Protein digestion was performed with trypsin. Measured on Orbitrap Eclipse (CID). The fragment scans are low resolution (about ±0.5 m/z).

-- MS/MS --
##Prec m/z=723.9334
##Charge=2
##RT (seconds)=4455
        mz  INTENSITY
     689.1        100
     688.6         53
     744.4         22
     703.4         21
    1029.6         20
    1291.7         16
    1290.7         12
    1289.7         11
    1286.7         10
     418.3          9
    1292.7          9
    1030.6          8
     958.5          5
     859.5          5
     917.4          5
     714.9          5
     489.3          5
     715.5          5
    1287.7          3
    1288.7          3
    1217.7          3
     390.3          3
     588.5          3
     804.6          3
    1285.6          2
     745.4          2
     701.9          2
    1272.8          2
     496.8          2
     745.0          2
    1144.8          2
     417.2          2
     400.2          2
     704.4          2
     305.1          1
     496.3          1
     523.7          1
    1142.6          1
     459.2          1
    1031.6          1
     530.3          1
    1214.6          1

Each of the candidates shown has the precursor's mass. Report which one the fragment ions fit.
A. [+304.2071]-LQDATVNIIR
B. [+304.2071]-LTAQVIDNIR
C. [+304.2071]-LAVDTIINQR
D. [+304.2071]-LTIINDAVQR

Answer C: [+304.2071]-LAVDTIINQR.

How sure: confident, 99%
Explained peaks: a1 390.3 | y3 417.2 | b1 418.3 | b2 489.3 | y4 530.3 | b3 588.5 | b4 703.4 | b4 13C 704.4 | p-H2O^2+ 714.9 | y6 744.4 | b5 804.6 | y7 859.5 | b6 917.4 | y8 958.5 | y9 1029.6 | b7 1030.6 | b7 13C 1031.6 | b8 1144.8 | b9 1272.8